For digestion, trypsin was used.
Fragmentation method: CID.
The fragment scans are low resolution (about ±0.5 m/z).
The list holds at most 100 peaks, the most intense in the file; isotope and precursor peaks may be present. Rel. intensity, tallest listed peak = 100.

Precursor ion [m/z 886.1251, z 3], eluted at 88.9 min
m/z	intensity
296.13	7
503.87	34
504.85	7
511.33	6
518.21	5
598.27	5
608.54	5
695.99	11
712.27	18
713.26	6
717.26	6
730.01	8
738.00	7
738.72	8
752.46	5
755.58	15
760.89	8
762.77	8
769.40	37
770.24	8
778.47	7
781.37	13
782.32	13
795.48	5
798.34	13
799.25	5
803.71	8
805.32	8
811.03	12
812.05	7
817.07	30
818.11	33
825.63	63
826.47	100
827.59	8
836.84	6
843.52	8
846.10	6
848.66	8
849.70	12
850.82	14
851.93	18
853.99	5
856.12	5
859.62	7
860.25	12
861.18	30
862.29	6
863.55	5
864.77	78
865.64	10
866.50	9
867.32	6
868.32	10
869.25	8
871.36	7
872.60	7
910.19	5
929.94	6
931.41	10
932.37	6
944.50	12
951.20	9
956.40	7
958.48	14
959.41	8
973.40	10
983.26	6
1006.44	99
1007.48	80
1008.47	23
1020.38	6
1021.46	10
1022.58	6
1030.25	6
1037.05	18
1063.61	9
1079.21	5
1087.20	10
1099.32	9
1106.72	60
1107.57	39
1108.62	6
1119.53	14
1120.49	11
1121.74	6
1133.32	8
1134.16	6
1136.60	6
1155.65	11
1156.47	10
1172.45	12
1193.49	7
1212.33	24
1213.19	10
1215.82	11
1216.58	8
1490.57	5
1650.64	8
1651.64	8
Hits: {"GASENSFQQLAKEFLPQYSALISK": "99%"}
PTMs: none
Chemical formula: C120H186N30O38
Precursor mass error: -0.4 ppm
Share of listed intensity explained: 35%
Measured neutral mass: 2655.353 Da
Marked peaks: 781.37: y7, 1006.44: y9, 503.87: y9²⁺, 1119.53: y10, 762.77: y13²⁺, 798.34: y14²⁺, 843.52: y22³⁺, 1133.32: b11, 695.99: b13²⁺, 769.40: b14²⁺, 1650.64: b15, 825.63: b15²⁺, 1063.61: b19²⁺, 1155.65: b21²⁺, 931.41: b9-H2O, 817.07: b15-H2O²⁺, 1099.32: b20²⁺ or y19²⁺, 1212.33: b22²⁺ or y21-H2O²⁺, 1007.48: y9 isotope, 1120.49: y10 isotope, 1134.16: b11 isotope, 1651.64: b15 isotope